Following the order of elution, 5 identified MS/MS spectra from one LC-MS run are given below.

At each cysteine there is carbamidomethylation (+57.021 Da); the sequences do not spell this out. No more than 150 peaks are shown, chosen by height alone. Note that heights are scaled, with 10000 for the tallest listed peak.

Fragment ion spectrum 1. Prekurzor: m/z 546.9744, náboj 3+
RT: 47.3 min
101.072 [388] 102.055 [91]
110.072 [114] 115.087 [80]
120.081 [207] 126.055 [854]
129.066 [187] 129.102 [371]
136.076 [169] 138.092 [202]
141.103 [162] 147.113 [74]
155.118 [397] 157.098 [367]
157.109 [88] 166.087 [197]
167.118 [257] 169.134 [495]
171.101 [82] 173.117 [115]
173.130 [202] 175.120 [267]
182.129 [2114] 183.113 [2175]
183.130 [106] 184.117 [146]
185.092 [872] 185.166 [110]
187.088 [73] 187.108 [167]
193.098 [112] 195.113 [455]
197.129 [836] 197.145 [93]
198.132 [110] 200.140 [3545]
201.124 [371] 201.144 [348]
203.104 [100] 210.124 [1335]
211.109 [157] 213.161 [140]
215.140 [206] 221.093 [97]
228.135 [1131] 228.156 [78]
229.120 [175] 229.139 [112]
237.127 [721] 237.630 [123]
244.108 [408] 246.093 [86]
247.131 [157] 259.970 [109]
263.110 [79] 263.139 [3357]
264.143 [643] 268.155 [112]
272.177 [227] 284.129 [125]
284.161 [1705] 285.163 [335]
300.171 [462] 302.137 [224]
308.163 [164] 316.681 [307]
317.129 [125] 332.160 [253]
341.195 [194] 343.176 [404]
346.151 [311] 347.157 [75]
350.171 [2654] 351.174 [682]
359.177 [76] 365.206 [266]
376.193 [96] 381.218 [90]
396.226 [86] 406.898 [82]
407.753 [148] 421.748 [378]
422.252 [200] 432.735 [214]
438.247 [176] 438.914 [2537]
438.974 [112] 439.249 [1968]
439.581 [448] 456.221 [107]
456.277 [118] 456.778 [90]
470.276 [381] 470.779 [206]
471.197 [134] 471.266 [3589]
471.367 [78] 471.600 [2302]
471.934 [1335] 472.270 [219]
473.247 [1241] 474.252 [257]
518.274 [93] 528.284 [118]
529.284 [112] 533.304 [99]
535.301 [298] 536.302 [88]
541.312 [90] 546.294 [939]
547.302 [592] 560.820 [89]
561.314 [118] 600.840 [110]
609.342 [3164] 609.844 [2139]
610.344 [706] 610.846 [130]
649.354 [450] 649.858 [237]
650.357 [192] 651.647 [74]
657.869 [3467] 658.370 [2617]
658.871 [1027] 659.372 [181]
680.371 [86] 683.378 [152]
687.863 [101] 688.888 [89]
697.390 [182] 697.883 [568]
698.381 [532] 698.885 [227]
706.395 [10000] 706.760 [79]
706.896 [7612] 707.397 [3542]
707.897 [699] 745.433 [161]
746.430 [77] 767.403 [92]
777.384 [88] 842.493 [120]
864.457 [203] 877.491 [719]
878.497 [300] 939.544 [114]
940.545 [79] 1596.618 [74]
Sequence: QVPPPSRPPPIPGSGR (prob. 0.90)
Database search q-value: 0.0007 | Measured neutral mass: 1637.901 Da
Assigned peaks:
y14^2: 706.395
y14^2+i: 706.896
y14^3: 471.266
a2: 200.140
y14^2+2i: 707.397
y13^2: 657.869
y12^2: 609.342
y13^2+i: 658.370
y13^3: 438.914
y14^3+i: 471.600
y12^2+i: 609.844
y13^3+i: 439.249
b2-H2O: 210.124
y14^3+2i: 471.934
y5: 473.247
b2: 228.135
y13^2+2i: 658.871
int(PS): 185.092
int(VP): 197.129
y5^2: 237.127
y9: 877.491
y12^2+2i: 610.344
y14^2+3i: 707.897
y14-NH3^2: 697.883
y14-NH3^2+i: 698.381
int(VP-CO): 169.134
int(PP): 195.113
y13-NH3^2: 649.354
y13^3+2i: 439.581
a1: 101.072
int(PS-CO): 157.098
a2+i: 201.144
y9+i: 878.497
int(PPPSR): 535.301
y1: 175.120
y5+i: 474.252
int(PP-CO): 167.118
y13-NH3^2+i: 649.858
y14-NH3^2+2i: 698.885
y14^3+3i: 472.270
int(PSR): 341.195
y13-NH3^2+2i: 650.357
y14-H2O^2: 697.390
y13^2+3i: 659.372
int(PPSR): 438.247
b3-NH3: 308.163
b2-NH3: 211.109
y7: 683.378
y12^2+3i: 610.846
y5^2+i: 237.630
b2+i: 229.139
int(VP)+i: 198.132
y5-NH3: 456.221
y4: 376.193
y11^2: 560.820
int(PPPSR)+i: 536.302
y1-H2O: 157.109

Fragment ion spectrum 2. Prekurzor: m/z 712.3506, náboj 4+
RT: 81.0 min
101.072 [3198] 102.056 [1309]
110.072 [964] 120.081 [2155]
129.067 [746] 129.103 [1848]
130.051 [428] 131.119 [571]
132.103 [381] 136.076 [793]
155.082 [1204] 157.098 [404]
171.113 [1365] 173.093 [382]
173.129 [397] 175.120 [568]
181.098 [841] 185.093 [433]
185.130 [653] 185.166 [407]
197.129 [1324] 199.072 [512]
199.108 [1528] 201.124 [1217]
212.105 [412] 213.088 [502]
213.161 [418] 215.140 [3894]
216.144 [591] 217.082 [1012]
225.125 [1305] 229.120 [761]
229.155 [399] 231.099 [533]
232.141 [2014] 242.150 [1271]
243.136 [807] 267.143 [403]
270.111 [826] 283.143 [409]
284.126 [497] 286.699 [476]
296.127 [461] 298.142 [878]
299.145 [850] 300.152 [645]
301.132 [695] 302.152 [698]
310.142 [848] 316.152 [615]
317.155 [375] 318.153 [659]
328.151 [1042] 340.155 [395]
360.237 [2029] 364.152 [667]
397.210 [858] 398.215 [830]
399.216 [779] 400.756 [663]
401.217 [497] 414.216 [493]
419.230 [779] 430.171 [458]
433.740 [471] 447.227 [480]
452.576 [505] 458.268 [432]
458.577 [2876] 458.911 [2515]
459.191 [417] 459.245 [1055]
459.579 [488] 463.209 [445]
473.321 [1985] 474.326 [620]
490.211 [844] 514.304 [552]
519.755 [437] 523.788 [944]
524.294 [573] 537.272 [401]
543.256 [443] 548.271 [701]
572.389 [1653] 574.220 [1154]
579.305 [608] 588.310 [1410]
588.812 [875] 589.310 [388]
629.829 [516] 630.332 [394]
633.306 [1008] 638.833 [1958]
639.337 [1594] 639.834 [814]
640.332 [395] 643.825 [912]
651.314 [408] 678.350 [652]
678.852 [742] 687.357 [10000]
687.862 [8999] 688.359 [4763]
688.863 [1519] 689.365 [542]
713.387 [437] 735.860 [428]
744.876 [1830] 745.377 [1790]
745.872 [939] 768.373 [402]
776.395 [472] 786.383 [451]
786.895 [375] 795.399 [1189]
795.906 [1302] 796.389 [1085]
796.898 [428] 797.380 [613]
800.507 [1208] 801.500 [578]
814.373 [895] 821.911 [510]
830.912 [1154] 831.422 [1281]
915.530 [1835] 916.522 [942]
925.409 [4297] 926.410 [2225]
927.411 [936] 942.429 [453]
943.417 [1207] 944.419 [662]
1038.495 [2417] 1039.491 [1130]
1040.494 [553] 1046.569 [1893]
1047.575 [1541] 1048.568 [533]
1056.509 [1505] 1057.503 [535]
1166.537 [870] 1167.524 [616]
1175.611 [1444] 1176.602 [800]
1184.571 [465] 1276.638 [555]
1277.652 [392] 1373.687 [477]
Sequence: ELDGVHYELQATDPTEMDLDVIKGR with an M+2 precursor (prob. 0.99)
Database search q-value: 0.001 | Measured neutral mass: 2845.373 Da (M+2 peak)
Assigned peaks:
y12^2: 687.357
y12^2+i: 687.862
y12^2+2i: 688.359
b8-H2O: 925.409
a2: 215.140
imm. Q: 101.072
y12^3: 458.577
y12^3+i: 458.911
b9-H2O: 1038.495
b8-H2O+i: 926.410
y3: 360.237
y2: 232.141
y4: 473.321
y11^2: 638.833
y9: 1046.569
int(GV-CO): 129.103
y8: 915.530
y13^2: 744.876
y13^2+i: 745.377
y5: 572.389
y11^2+i: 639.337
y9+i: 1047.575
int(PT): 199.108
y12^2+3i: 688.863
b9: 1056.509
y10: 1175.611
y10^2: 588.310
int(PT-CO): 171.113
a1: 102.056
b2-H2O: 225.125
y14^2+i: 795.906
int(LQ): 242.150
int(LD-CO): 201.124
y7: 800.507
b8: 943.417
int(AT-H2O): 155.082
y14^2: 795.399
int(PTEMD): 574.220
y15^2: 830.912
b9-H2O+i: 1039.491
y12^3+2i: 459.245
int(PTE): 328.151
int(TD): 217.082
b6-H2O: 633.306
imm. H: 110.072
y9^2: 523.788
y13^2+2i: 745.872
b8-H2O+2i: 927.411
b7: 814.373
y10^2+i: 588.812
b10-H2O: 1166.537
int(PTE-H2O): 310.142
int(PT-H2O): 181.098
y11^2+2i: 639.834
b2: 243.136
imm. Y: 136.076
int(LD): 229.120
y12-NH3^2: 678.852
int(HY): 301.132
y7^2: 400.756
b8+i: 944.419
y12-H2O^2: 678.350
y4+i: 474.326
b10-NH3: 1167.524
y10-H2O^2: 579.305
a2+i: 216.144
y9^2+i: 524.294
y1: 175.120
b9-H2O+2i: 1040.494
b9+i: 1057.503
int(TE): 231.099
y11-H2O^2: 629.829
int(TD-H2O): 199.072
y15-H2O^2: 821.911
int(DP): 213.088
y12^3+3i: 459.579
y5^2: 286.699
b10: 1184.571
int(HYE): 430.171
y14-H2O^2: 786.383
b8-H2O^2: 463.209
int(HYEL): 543.256
b9-H2O^2: 519.755
int(DP-CO): 185.093
y8^2: 458.268
y13-H2O^2: 735.860
int(VI): 213.161
int(PTEM): 459.191
b6: 651.314
int(VI-CO): 185.166
int(GV): 157.098
y11^2+3i: 640.332
b3-H2O: 340.155
y11-H2O^2+i: 630.332
y10^2+2i: 589.310
int(AT): 173.093
y14-NH3^2: 786.895

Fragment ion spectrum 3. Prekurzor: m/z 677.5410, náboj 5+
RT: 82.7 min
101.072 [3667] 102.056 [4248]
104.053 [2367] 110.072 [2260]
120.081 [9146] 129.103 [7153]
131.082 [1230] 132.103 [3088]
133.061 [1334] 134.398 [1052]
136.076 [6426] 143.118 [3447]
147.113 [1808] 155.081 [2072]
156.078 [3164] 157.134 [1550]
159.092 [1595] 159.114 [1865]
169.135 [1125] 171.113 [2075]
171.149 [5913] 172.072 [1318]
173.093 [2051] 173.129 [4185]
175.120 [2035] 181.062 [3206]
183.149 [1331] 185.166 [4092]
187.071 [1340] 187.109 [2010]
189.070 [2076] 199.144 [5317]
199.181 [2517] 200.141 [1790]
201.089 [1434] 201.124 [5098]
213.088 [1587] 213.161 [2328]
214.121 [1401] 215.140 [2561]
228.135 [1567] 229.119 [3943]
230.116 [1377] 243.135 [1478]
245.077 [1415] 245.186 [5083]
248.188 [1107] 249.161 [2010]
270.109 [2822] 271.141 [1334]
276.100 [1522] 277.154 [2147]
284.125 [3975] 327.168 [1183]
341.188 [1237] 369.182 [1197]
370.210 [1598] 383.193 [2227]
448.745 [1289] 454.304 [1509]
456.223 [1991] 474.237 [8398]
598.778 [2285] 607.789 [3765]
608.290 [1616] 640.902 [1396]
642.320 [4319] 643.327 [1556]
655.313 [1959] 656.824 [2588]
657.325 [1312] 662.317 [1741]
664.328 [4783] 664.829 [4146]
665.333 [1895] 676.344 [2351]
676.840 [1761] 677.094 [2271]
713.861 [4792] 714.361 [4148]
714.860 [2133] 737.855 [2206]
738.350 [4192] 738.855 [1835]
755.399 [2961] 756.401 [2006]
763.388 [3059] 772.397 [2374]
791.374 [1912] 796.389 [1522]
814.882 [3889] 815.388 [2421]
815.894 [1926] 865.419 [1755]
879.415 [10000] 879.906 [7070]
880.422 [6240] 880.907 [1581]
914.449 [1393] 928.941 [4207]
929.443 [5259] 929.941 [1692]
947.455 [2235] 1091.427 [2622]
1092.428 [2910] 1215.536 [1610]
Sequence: YLFKYDSTHGVYPGEVVVLDENTLSVDGHK with an M+2 precursor (prob. 0.90)
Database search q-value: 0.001 | Measured neutral mass: 3382.669 Da (M+2 peak)
Assigned peaks:
b15^2: 879.415
imm. F: 120.081
y1-H2O: 129.103
imm. Y: 136.076
b16^2+i: 929.443
y13^2: 713.861
y12^2: 664.328
y6: 642.320
imm. E: 102.056
b16^2: 928.941
b12^2+i: 738.350
y13^2+i: 714.361
y12^2+i: 664.829
int(PGE): 284.125
b14^2: 814.882
y11^2: 607.789
y14^2: 763.388
y7: 755.399
b14^2+i: 815.388
y11-H2O^2: 598.778
imm. H: 110.072
int(PGEV): 383.193
b12^2: 737.855
b2: 277.154
y13^2+2i: 714.860
a2: 249.161
y7+i: 756.401
y4: 456.223
y12-H2O^2: 655.313
b14^2+2i: 815.894
y12^2+2i: 665.333
b12^2+2i: 738.855
y1: 147.113
b16^2+2i: 929.941
y11^2+i: 608.290
y6+i: 643.327
y3: 341.188

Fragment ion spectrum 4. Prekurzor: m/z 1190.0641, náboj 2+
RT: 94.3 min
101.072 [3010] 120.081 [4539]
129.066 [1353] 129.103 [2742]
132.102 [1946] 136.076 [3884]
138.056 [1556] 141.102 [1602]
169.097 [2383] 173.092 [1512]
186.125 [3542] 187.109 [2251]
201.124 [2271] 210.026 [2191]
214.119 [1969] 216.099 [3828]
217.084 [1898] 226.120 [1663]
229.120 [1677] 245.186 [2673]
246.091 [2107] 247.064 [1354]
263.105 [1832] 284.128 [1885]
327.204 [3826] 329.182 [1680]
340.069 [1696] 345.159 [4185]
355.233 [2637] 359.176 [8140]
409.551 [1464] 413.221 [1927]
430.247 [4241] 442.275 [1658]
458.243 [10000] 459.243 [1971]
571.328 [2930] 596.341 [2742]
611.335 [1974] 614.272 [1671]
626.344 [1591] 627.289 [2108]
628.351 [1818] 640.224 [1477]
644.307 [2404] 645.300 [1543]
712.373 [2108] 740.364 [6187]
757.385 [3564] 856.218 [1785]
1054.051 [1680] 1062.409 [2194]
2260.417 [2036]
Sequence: IMNVIGEPIDQCGEFDTSQLL (prob. 0.90)
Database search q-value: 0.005 | Measured neutral mass: 2378.114 Da
Assigned peaks:
b4: 458.243
b3: 359.176
b7-NH3: 740.364
imm. F: 120.081
a4: 430.247
int(MNV): 345.159
int(NVI): 327.204
b7: 757.385
imm. Q: 101.072
b5: 571.328
y2: 245.186
y3-H2O: 355.233
b4+i: 459.243
y1: 132.102
b6: 628.351
int(SQL): 329.182

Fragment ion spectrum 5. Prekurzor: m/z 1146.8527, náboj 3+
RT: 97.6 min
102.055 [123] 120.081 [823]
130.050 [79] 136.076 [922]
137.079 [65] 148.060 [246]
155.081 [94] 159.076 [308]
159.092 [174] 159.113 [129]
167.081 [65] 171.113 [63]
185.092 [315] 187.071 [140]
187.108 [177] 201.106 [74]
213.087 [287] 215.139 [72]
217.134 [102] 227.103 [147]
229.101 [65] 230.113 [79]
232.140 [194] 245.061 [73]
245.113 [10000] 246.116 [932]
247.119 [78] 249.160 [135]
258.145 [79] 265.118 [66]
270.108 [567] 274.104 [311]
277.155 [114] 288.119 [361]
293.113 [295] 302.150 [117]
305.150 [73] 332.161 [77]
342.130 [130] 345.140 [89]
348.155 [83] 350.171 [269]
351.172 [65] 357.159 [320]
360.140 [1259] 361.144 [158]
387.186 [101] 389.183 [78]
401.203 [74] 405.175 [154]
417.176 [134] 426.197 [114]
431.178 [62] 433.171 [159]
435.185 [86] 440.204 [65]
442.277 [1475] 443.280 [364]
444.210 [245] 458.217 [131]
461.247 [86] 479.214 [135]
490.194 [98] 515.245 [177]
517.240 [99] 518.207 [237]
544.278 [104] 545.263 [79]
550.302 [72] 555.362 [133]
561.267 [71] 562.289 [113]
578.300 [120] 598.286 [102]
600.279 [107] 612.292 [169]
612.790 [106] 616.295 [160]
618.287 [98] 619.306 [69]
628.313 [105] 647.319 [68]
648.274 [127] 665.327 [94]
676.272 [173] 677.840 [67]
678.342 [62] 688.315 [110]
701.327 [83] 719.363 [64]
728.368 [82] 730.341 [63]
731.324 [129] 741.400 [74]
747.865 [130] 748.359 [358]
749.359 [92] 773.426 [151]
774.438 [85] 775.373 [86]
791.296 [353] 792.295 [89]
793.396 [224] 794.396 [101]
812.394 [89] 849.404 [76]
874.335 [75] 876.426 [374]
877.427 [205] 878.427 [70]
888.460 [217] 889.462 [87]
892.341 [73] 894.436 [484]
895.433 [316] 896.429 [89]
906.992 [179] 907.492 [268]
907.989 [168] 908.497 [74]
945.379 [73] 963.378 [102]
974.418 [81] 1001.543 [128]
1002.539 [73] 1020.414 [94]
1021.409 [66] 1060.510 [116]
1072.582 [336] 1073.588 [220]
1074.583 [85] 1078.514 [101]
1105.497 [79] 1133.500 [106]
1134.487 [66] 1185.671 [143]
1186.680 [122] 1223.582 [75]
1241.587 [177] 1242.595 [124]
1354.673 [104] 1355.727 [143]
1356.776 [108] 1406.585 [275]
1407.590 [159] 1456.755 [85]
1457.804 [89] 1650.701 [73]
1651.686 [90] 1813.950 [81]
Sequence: YLGPFSGATPSYLTGEFPGDYGWDTAGLSADPE (prob. 0.90)
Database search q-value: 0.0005 | Measured neutral mass: 3437.536 Da
Assigned peaks:
y2: 245.113
y3: 360.140
y2+i: 246.116
imm. Y: 136.076
imm. F: 120.081
int(PGD): 270.108
b9: 894.436
b9-H2O: 876.426
int(TGE): 288.119
b9+i: 895.433
int(PS): 185.092
int(SAD): 274.104
int(TG): 159.076
int(DP): 213.087
y1: 148.060
y5: 518.207
b8: 793.396
b9-H2O+i: 877.427
b12: 1241.587
imm. W: 159.092
int(PGDYGW): 676.272
int(PGDY): 433.171
y3+i: 361.144
y2-H2O: 227.103
int(GE): 187.071
a2: 249.160
int(FPGD): 417.176
y3-H2O: 342.130
b12+i: 1242.595
imm. E: 102.055
b5: 578.300
int(GPF): 302.150
b11-H2O: 1060.510
b2: 277.155
int(PSYLT): 562.289
y7: 688.315
b13: 1354.673
b8+i: 794.396
b11: 1078.514
int(LSAD): 387.186
int(PGDYG): 490.194
int(GP): 155.081
b6: 665.327
b9+2i: 896.429
int(DTAG): 345.140
int(TGEF): 435.185
b8-H2O: 775.373
int(PSY): 348.155
y1-H2O: 130.050
int(GLS): 258.145
int(GAT): 230.113
int(GPFS): 389.183
y2+2i: 247.119
int(PFS): 332.161
b12-H2O: 1223.582
int(LTGE): 401.203
y16: 1650.701
a5: 550.302
int(LT): 215.139
int(PFSGAT): 561.267
b9-H2O+2i: 878.427
int(PSYLTG): 619.306
b6-H2O: 647.319
imm. Y+i: 137.079
int(PS-H2O): 167.081
int(LG): 171.113
y4: 431.178

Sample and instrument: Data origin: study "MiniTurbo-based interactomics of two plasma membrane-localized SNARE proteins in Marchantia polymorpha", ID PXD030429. Source organism: Marchantia polymorpha. The sample was digested using trypsin. The instrument in this experiment was Q Exactive; ions were fragmented by HCD.